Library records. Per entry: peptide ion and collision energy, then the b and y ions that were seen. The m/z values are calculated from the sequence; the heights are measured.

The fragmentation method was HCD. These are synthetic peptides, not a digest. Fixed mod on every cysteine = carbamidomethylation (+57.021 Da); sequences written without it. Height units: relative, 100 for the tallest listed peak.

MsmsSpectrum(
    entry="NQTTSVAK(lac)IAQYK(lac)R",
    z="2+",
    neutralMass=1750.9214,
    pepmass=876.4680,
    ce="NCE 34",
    productMz=np.array([1121.6313, 175.1190, 737.3940, 243.1088, 850.4781, 1307.7318, 1050.5942, 1408.7794, 1509.8271, 1220.6997, 666.3569, 538.2984, 375.2350, 344.1565]),
    i=np.array([100, 67, 57, 57, 51, 44, 39, 37, 35, 26, 15, 13, 12, 11]),
    ann=["y8", "y1", "y5", "b2", "y6", "y10", "y7", "y11", "y12", "y9", "y4", "y3", "y2", "b3"]
)

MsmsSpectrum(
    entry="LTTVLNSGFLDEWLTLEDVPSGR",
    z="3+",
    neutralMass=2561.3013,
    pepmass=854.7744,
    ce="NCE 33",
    productMz=np.array([416.2252, 515.2936, 973.4949, 759.3632, 630.3206, 872.4472, 1086.5790, 215.1390, 175.1190, 1272.6583, 1290.6576, 415.2551, 1161.6150, 933.5040, 528.3392, 316.1867, 319.1725, 1046.5880, 232.1404, 1516.7278, 642.3821, 160.0899]),
    i=np.array([100, 85, 79, 72, 47, 38, 28, 20, 12, 12, 10, 9, 6, 6, 5, 5, 5, 4, 4, 4, 3, 1]),
    ann=["y4", "y5", "y9", "y7", "y6", "y8", "y10", "b2", "y1", "y11", "b12", "b4", "b11", "b9", "b5", "b3", "y3", "b10", "y2", "y13", "b6", "y3(2+)"]
)

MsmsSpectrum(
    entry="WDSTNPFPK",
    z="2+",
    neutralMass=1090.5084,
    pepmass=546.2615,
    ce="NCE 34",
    productMz=np.array([244.1656, 905.4363, 790.4094, 488.2867, 147.1128, 703.3774, 302.1135, 602.3297, 391.2340, 389.1456, 604.2361]),
    i=np.array([100, 64, 56, 41, 32, 16, 11, 11, 7, 2, 2]),
    ann=["y2", "y8", "y7", "y4", "y1", "y6", "b2", "y5", "y3", "b3", "b5"]
)

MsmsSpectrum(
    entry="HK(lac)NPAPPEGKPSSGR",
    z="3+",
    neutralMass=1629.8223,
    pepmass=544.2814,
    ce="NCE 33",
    productMz=np.array([506.2645, 620.3151, 452.2252, 914.4690, 503.2572, 338.1823, 1011.5218, 688.3737, 275.1426, 457.7382]),
    i=np.array([100, 67, 59, 56, 56, 32, 29, 27, 18, 14]),
    ann=["y10(2+)", "b5", "b3", "y9", "y5", "b2", "y10", "y7", "b4(2+)", "y9(2+)"]
)

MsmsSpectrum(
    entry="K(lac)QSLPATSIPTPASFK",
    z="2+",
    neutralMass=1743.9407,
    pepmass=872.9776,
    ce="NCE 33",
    productMz=np.array([1216.6572, 747.4036, 329.1819, 416.2140, 549.3031, 1416.7733, 147.1128, 947.5197, 452.2504, 860.4876, 1119.6045, 1048.5674, 381.2133, 650.3508, 529.2980, 608.8323]),
    i=np.array([100, 78, 61, 50, 39, 14, 14, 12, 10, 8, 7, 6, 6, 6, 5, 4]),
    ann=["y12", "y7", "b2", "b3", "y5", "y14", "y1", "y9", "y4", "y8", "y11", "y10", "y3", "y6", "b4", "y12(2+)"]
)

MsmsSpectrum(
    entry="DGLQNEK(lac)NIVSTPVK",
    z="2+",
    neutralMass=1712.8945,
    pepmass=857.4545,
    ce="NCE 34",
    productMz=np.array([343.2340, 531.3137, 630.3821, 857.5091, 147.1128, 1300.7107, 1057.6252, 286.1397, 444.2816, 1186.6677, 743.4662, 246.1812, 173.0557, 414.1983, 1428.7693, 657.2839, 1084.5270, 971.4429]),
    i=np.array([100, 55, 47, 37, 36, 36, 34, 31, 26, 18, 18, 11, 9, 9, 5, 5, 4, 4]),
    ann=["y3", "y5", "y6", "y8", "y1", "y11", "y9", "b3", "y4", "y10", "y7", "y2", "b2", "b4", "y12", "b6", "b9", "b8"]
)

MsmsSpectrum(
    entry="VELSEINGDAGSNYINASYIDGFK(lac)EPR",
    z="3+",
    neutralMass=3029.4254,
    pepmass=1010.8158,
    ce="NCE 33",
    productMz=np.array([805.4203, 920.4472, 1033.5312, 272.1717, 1283.6266, 1468.7067, 1196.5946, 229.1183, 601.3304, 401.2143, 1354.6637, 342.2024, 558.2770, 1449.6492, 748.3988, 1286.5859, 175.1190, 671.3610, 957.4524, 1581.7908, 429.2344, 1028.4895, 785.4039, 1172.5430, 842.4254, 1085.5110, 374.7030, 1562.7333, 1747.8134]),
    i=np.array([100, 97, 80, 78, 57, 47, 44, 38, 29, 23, 22, 14, 14, 13, 12, 11, 11, 11, 9, 8, 6, 6, 5, 3, 3, 3, 2, 2, 2]),
    ann=["y6", "y7", "y8", "y2", "y10", "y12", "y9", "b2", "y4", "y3", "y11", "b3", "b5", "b14", "y5", "b13", "y1", "b6", "b9", "y13", "b4", "b10", "b7", "b12", "b8", "b11", "y5(2+)", "b15", "b17"]
)

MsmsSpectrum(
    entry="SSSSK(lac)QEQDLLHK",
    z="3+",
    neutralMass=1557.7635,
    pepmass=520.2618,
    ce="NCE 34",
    productMz=np.array([284.1717, 147.1128, 175.0713, 882.4680, 625.3668, 1010.5266, 753.4254, 397.2558, 510.3398, 605.8250, 649.3409, 692.8570, 549.2515, 1210.6426, 505.7669, 441.7376, 255.6736, 262.1034, 377.2163]),
    i=np.array([100, 84, 83, 82, 59, 54, 45, 43, 39, 28, 26, 25, 11, 9, 6, 5, 4, 3, 3]),
    ann=["y2", "y1", "b2", "y7", "y5", "y8", "y6", "y3", "y4", "y9(2+)", "y10(2+)", "y11(2+)", "b5", "y9", "y8(2+)", "y7(2+)", "y4(2+)", "b3", "y6(2+)"]
)